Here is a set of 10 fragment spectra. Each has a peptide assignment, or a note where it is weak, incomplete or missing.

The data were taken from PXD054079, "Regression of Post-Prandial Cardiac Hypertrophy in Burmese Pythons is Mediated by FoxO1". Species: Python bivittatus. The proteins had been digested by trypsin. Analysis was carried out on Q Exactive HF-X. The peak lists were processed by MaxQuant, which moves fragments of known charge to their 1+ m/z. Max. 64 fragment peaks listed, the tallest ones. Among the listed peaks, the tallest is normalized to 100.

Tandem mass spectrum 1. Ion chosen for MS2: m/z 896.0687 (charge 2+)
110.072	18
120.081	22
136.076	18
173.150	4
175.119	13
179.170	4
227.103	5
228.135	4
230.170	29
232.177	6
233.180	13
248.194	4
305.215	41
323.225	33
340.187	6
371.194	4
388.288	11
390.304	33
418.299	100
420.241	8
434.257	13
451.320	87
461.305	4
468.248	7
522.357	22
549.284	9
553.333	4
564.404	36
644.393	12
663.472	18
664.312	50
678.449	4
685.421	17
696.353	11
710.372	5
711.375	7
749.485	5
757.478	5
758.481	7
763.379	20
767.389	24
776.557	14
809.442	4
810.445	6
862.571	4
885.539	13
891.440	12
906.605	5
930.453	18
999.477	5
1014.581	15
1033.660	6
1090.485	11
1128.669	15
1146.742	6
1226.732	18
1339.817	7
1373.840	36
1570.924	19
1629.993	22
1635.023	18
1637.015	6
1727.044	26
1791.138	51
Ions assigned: y1 451.32, y2 564.40, y3 663.47, y4 776.56, y6 1033.66, y7 1146.74, b1 418.30, b3 644.39, b4 757.48, b5 885.54, b6 1014.58, b8 1226.73, b9 1339.82, a1 390.30, int. PEL 340.19, int. ELQ 371.19, int. PELQ 468.25, int. PELQEL 710.37, tag ion 305.22, int. PELQEL 13C 711.38, b4 13C 758.48
Sequence: (tmtpro)-LPELQELVIK(tmtpro) via the M+1 peak (prob. 99%)
Mods: a TMTpro tag on the N-terminus and a TMTpro tag on K10 | Protein match: Golgin subfamily B member 1-like (LOC103068168, A0A9F5J1U6) | Measured neutral mass: 1790.123 Da (M+1 peak)

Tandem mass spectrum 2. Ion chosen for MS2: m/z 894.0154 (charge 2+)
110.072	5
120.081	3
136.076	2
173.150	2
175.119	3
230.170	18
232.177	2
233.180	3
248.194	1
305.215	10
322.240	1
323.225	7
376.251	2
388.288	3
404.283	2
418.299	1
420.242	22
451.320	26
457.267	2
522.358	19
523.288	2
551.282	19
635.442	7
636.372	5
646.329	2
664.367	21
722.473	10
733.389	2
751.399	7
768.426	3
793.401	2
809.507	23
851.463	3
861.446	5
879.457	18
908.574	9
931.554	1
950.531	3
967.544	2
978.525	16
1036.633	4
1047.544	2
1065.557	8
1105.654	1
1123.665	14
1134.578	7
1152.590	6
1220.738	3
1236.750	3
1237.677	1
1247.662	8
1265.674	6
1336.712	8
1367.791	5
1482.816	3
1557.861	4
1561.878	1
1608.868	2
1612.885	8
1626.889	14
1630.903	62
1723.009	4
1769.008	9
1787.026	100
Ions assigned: y1 451.32, y2 522.36, y3 635.44, y4 722.47, y5 809.51, y6 908.57, y7 1036.63, y8 1123.67, y9 1236.75, y10 1367.79, b1 420.24, b2 551.28, b3 664.37, b4 751.40, b5 879.46, b6 978.53, b7 1065.56, b8 1152.59, b9 1265.67, b10 1336.71, y8-18 1105.65, b4-18 733.39, b5-18 861.45, b7-18 1047.54, b8-18 1134.58, b9-18 1247.66, a2 523.29, a3 636.37, a5 851.46, a6 950.53, a9 1237.68, precursor 1787.03, tag ion 305.22
Sequence: (tmtpro)-N(deam)MISQVSSLAK(tmtpro) (prob. 99%)
Mods: a TMTpro tag on the N-terminus, deamidation on N1 and a TMTpro tag on K11 | Protein match: Titin (TTN, A0A9F5I8Y1) | Measured neutral mass: 1786.016 Da

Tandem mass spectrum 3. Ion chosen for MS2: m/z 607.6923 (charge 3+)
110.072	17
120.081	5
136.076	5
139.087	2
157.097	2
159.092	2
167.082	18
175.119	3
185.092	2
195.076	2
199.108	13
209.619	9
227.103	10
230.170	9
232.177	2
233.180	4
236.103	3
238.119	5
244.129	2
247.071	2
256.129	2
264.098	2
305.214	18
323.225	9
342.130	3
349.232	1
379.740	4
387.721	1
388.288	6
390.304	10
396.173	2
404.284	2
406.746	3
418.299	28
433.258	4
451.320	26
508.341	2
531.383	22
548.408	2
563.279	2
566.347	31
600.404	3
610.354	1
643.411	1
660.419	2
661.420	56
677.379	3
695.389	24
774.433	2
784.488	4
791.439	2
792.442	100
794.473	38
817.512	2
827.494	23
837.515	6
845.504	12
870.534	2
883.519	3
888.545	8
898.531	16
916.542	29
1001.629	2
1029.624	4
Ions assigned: no ion series assigned
Sequence: not identified
Measured neutral mass: 1820.055 Da

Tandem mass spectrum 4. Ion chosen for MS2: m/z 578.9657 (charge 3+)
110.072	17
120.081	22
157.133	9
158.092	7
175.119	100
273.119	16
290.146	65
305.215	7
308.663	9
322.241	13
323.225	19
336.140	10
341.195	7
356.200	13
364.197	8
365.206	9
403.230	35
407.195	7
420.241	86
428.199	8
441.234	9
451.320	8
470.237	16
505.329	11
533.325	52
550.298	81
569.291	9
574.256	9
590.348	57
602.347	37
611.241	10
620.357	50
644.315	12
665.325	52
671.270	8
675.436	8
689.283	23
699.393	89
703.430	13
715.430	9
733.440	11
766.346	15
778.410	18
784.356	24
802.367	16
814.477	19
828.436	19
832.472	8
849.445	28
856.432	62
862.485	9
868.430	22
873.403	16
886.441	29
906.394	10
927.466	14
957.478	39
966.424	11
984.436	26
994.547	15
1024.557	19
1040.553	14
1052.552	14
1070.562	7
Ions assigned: y1 175.12, y2 290.15, y3 403.23, y4 550.30, y5 665.33, y6 778.41, y7 849.45, b1 420.24, b2 533.33, b3 620.36, b4 733.44, b5 886.44, b6 957.48, b7 1070.56, y1-17 158.09, y2-17 273.12, y8-18 984.44, b3-18 602.35, b4-18 715.43, b5-18 868.43, b7-18 1052.55, a2 505.33, F immonium 120.08, tag ion 305.22
Sequence: (tmtpro)-DISIEALDFIDR, carrying an aluminium ion in place of three protons (+23.958 Da) at an undetermined site (prob. 90%)
Protein match: Titin (TTN, A0A9F5I8Y1) | Measured neutral mass: 1733.875 Da

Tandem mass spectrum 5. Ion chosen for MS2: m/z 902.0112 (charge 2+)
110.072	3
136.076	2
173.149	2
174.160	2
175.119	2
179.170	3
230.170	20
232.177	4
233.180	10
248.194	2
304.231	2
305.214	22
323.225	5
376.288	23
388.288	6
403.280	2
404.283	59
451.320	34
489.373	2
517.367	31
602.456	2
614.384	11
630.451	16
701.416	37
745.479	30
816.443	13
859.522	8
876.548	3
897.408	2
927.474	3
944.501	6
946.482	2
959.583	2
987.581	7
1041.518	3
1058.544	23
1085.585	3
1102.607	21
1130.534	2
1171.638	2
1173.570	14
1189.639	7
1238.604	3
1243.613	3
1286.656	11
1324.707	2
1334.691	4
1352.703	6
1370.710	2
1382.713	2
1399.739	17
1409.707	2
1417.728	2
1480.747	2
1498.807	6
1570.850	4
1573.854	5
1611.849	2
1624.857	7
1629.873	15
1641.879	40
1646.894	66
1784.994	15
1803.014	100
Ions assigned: y1 451.32, y2 614.38, y3 701.42, y4 816.44, y5 944.50, y6 1058.54, y7 1173.57, y8 1286.66, y9 1399.74, b1 404.28, b2 517.37, b3 630.45, b4 745.48, b5 859.52, b6 987.58, b7 1102.61, b8 1189.64, b9 1352.70, y5-17 927.47, y6-17 1041.52, y9-17 1382.71, b7-17 1085.59, b8-18 1171.64, b9-18 1334.69, a1 376.29, a2 489.37, a3 602.46, a6 959.58, a9 1324.71, precursor 1803.01, Y immonium 136.08, tag ion 305.21
Sequence: (tmtpro)-VLLDNQN(deam)SYK(tmtpro) (prob. 99%)
Mods: a TMTpro tag on the N-terminus, deamidation on N7 and a TMTpro tag on K10 | Protein match: Fibrinogen alpha chain (FGA, A0A9F3QUU7) | Measured neutral mass: 1802.008 Da

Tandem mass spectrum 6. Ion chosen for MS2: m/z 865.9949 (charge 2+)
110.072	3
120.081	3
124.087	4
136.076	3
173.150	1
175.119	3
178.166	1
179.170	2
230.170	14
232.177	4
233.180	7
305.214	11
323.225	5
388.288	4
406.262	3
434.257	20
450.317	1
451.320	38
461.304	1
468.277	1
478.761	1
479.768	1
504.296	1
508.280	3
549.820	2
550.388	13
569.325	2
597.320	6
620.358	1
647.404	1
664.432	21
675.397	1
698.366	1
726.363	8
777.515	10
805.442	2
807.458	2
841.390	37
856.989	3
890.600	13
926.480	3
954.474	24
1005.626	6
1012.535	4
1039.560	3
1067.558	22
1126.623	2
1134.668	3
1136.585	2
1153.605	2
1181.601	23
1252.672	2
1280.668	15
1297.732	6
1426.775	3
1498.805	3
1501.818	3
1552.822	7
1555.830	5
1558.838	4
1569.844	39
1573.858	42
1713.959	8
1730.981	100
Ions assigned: y1 451.32, y2 550.39, y3 664.43, y4 777.52, y5 890.60, y6 1005.63, y7 1134.67, y8 1297.73, b1 434.26, b2 597.32, b3 726.36, b4 841.39, b5 954.47, b6 1067.56, b7 1181.60, b8 1280.67, y3-17 647.40, a1 406.26, a2 569.33, a3 698.37, a5 926.48, a6 1039.56, a7 1153.61, a8 1252.67, precursor-18^2+ 856.99, precursor 1730.98, Y immonium 136.08, tag ion 305.21
Sequence: (tmtpro)-EYQ(deam)DLLNVK(tmtpro) (prob. 99%)
Mods: a TMTpro tag on the N-terminus, deamidation on Q3 and a TMTpro tag on K9 | Measured neutral mass: 1729.975 Da

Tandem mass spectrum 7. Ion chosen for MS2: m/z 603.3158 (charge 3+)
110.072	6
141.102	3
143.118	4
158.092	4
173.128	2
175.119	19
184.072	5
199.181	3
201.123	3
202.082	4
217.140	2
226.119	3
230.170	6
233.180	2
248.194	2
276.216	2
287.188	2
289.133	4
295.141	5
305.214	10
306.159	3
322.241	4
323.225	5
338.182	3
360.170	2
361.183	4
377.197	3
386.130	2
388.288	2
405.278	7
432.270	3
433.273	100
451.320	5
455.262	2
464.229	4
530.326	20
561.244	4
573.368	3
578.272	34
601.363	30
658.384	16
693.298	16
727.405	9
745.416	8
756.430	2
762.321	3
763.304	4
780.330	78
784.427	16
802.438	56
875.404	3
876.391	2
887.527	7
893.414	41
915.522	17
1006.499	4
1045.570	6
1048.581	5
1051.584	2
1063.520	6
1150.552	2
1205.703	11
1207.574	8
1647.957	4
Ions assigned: y1 175.12, y2 306.16, y3 377.20, y4 464.23, y5 578.27, y6 693.30, y7 780.33, y8 893.41, y9 1006.50, y10 1063.52, y11 1150.55, y12 1207.57, b1 433.27, b2 530.33, b3 601.36, b4 658.38, b5 745.42, b6 802.44, b7 915.52, y1-17 158.09, y2-17 289.13, y3-17 360.17, y5-17 561.24, y7-18 762.32, y7-17 763.30, y8-18 875.40, y8-17 876.39, b5-18 727.41, b6-18 784.43, a1 405.28, a3 573.37, a7 887.53, int. IS-28 173.13, int. NS-18 184.07, int. IS 201.12, int. NS 202.08, int. PAG 226.12, tag ion 305.21
Sequence: (tmtpro)-QPAGSGLISN(deam)NSAMR (prob. 99%)
Mods: a TMTpro tag on the N-terminus and deamidation on N10 | Protein match: PDZ and LIM domain protein 5-like (LOC103062788, A0A9F2WB60) | Measured neutral mass: 1806.926 Da

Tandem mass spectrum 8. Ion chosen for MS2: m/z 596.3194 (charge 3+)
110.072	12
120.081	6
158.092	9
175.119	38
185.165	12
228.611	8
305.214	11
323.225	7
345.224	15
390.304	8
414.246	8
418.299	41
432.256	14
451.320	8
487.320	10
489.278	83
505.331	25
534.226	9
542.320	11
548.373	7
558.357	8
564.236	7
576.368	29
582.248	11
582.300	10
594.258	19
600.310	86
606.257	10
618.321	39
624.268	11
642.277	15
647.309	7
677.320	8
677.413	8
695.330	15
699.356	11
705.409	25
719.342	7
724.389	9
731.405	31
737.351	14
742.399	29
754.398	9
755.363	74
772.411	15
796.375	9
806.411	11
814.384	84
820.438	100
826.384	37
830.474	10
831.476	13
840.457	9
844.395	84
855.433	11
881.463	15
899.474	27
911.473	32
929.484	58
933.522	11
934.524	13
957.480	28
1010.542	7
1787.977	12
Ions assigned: y1 175.12, y3 345.22, y4 432.26, y5 489.28, y6 642.28, y7 755.36, b1 418.30, b2 505.33, b3 576.37, b4 705.41, b5 820.44, b6 933.52, y1-17 158.09, y4-18 414.25, y6-18 624.27, y7-18 737.35, b2-18 487.32, b3-18 558.36, a1 390.30, a3 548.37, a4 677.41, tag ion 305.21
Sequence: (tmtpro)-LSAEDIVLEGSGLR, carrying an aluminium ion in place of three protons (+23.958 Da) at an undetermined site (prob. 90%)
Protein match: Laminin subunit gamma-1 (LAMC1, A0A9F2N4C2) | Measured neutral mass: 1785.936 Da

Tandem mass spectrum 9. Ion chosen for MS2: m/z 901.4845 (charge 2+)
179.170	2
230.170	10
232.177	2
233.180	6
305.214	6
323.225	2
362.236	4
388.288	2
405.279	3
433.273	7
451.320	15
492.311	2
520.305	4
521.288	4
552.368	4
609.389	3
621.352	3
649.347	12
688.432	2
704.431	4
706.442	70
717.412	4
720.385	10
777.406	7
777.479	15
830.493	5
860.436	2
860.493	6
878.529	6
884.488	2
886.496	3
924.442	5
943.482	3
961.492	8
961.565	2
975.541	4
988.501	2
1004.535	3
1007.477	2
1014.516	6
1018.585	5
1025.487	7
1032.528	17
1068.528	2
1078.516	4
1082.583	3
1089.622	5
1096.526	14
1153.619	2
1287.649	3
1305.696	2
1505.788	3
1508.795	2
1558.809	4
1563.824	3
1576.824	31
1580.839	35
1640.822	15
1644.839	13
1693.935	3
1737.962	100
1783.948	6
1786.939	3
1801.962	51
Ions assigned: y1 451.32, y2 552.37, y3 609.39, y4 706.44, y5 777.48, y6 878.53, y8 1082.58, y9 1153.62, b1 362.24, b2 433.27, b3 520.31, b4 649.35, b5 720.39, b6 777.41, b7 924.44, b8 1025.49, b9 1096.53, y4-18 688.43, y7-64 961.57, y8-64 1018.59, y9-64 1089.62, y11-64 1305.70, b8-64 961.49, b8-18 1007.48, b9-64 1032.53, b9-18 1078.52, b12-64 1287.65, a2 405.28, a3 492.31, a4 621.35, a9 1068.53, precursor 1801.96, tag ion 305.21
Sequence: (tmtpro)-GASQ(deam)AGM(ox)TAPGTK(tmtpro) (prob. 95%)
Mods: a TMTpro tag on the N-terminus, deamidation on Q4, oxidation on M7 and a TMTpro tag on K13 | Protein match: Calponin (CNN1, A0A9F2NI02) | Measured neutral mass: 1800.954 Da

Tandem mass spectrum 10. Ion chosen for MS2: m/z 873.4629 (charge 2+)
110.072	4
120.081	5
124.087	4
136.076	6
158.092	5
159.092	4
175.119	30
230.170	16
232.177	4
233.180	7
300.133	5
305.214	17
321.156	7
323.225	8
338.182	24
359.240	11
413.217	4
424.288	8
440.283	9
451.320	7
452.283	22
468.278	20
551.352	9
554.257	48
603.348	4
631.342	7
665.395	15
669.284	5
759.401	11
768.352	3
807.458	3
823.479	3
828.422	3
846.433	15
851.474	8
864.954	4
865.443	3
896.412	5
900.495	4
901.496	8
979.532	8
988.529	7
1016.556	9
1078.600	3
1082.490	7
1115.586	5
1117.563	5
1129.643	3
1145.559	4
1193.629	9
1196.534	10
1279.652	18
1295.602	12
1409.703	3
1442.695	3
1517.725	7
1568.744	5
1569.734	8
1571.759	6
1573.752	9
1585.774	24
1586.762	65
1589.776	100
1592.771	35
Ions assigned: y1 175.12, y3 359.24, y7 900.50, y9 1115.59, b1 468.28, b2 631.34, b3 759.40, b4 846.43, b6 1145.56, y1-17 158.09, b4-18 828.42, a1 440.28, a2 603.35, a6 1117.56, precursor-17^2+ 864.95, Y immonium 136.08, W immonium 159.09, tag ion 305.21
Sequence: (tmtpro)-YYQSPW(ox)IEAIR (prob. 50%) or (tmtpro)-YYQSP(ox)WIEAIR (prob. 25%)
These differ only in where the modification sits.
Measured neutral mass: 1744.911 Da